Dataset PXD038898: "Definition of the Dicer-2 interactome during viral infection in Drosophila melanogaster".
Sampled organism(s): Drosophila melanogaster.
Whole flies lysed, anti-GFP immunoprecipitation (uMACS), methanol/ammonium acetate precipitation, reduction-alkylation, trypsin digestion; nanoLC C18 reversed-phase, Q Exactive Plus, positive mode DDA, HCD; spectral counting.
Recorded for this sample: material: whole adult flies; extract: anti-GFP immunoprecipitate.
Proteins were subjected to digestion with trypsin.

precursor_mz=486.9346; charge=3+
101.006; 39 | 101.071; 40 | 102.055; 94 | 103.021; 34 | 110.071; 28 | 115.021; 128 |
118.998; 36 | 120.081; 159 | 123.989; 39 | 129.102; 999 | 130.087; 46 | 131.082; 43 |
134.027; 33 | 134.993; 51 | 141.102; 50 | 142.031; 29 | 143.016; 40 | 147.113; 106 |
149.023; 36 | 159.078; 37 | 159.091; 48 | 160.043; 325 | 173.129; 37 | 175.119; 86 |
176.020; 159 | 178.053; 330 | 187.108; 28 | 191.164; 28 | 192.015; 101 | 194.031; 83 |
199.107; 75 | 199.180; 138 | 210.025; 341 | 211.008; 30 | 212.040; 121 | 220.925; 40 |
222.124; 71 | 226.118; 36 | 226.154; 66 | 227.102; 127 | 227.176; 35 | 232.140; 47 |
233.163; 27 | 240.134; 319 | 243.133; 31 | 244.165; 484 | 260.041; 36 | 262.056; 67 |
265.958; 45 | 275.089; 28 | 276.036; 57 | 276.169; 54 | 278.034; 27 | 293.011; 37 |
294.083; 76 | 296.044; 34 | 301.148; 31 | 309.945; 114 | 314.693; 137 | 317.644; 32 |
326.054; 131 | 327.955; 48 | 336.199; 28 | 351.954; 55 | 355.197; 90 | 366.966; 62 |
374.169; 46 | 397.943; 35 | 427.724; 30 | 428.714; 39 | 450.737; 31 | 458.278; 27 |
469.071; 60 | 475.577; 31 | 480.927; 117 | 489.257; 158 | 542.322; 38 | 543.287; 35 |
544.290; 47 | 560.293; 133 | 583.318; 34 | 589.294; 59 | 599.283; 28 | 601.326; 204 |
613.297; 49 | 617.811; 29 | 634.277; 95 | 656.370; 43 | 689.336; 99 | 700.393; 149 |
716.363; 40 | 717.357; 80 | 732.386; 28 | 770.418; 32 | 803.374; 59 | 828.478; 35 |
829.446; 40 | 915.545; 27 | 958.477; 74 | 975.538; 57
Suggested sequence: EKPEFKDVIEPK
Match confidence: 0.99
Modified residues: none
Molecular formula: C67H107N15O21
Calculated monoisotopic mass: 1457.7766 Da
Mass error: +3.7 ppm
Cleavages seen: 8 of 11
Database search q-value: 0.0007
Order taken from the database: E1-K2, D7-I9
Annotation: 129.102 [y1-18], 244.165 [y2], 240.134 [b2-18], 601.326 [y10^2], 120.081 [F immonium], 700.393 [y6], 480.927 [precursor-18^3], 147.113 [y1], 102.055 [a1], 355.197 [b3], 226.154 [y2-18], 975.538 [y8], 613.297 [b5-18], 544.290 [y9-17^2], 130.087 [y1-17], 374.169 [PEF internal], 656.370 [y11-18^2], 716.363 [PEFKDV internal], 428.714 [b7-18^2], 828.478 [y7], 187.108 [y3^2]